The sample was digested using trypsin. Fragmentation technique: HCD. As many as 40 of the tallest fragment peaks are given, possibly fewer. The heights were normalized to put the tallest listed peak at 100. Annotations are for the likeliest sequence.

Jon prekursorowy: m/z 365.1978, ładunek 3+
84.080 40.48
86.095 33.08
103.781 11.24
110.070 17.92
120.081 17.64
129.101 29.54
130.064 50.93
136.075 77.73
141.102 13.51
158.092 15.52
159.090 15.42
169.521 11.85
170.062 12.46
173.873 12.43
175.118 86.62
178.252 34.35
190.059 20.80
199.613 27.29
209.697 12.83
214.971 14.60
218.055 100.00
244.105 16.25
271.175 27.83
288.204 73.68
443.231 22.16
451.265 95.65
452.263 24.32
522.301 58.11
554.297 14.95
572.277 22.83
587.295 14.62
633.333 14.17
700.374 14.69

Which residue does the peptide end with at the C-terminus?
Arginine (R).

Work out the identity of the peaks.
175.118 = y1+, 288.204 = y2+, 451.265 = y3+, 522.301 = y4+, 572.277 = b5+, 158.092 = y1-NH3+, 271.175 = y2-NH3+, 633.333 = y5-H2O+, 120.081 = b3-H2O++, 244.105 = internal GW, 84.080 = K-NH3 immonium, 86.095 = L/I immonium, 136.075 = Y immonium, 159.090 = W immonium

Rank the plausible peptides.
{"KAGWEAYLR": "very high"}

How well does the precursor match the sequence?
Theoretical m/z = 365.1978, thus error = -0.1 ppm.

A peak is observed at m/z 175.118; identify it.
The signal at m/z 175.118 corresponds to y1+, namely the last residue (R), charge 1+.

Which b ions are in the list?
b5.